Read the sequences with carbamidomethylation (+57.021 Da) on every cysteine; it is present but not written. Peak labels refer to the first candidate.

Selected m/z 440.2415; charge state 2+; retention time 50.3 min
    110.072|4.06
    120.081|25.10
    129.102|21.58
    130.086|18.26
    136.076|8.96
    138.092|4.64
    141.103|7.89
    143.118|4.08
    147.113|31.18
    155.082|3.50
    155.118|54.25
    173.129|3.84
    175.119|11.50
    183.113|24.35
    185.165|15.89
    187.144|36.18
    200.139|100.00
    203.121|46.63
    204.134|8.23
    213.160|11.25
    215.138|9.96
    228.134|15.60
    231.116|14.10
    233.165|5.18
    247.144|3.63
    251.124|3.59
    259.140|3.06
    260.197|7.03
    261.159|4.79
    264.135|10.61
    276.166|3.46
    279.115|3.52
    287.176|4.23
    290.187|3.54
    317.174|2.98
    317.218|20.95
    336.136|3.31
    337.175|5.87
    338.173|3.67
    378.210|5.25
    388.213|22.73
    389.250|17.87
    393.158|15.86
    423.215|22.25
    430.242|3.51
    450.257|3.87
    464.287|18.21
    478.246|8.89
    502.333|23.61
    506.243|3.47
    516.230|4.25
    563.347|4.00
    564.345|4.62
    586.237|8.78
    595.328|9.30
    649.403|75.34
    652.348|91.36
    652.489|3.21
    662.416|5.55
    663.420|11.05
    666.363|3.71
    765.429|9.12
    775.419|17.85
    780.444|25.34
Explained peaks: 147.113: y1 +K, 260.197: y2 +I, 317.218: y3 +G, 464.287: y4 +F, 595.328: y5 +M, 652.348: y6 +G, 765.429: y7 +L, 228.134: b2 +NL, 129.102: y1-H2O, 130.086: y1-NH3, 200.139: a2, 336.136: internal GMF, 393.158: internal GMFG, 120.081: imm. F
Best match: NLGMFGIK (confidence 0.99)
Error: +0.0 ppm
Observed mass: 878.468 Da
Cleavage: one end was not made by the enzyme

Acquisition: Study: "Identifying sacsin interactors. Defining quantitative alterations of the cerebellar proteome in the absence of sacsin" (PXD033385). Species in the dataset: Homo sapiens and Mus musculus. Recorded for this sample: strain: C57BL/6; material: cerebellum; genotype: Sacs knockout; extract: whole tissue lysate (8 M urea); method: Orbitrap Exploris 480. Protein digestion was performed with trypsin. Fragmentation | HCD.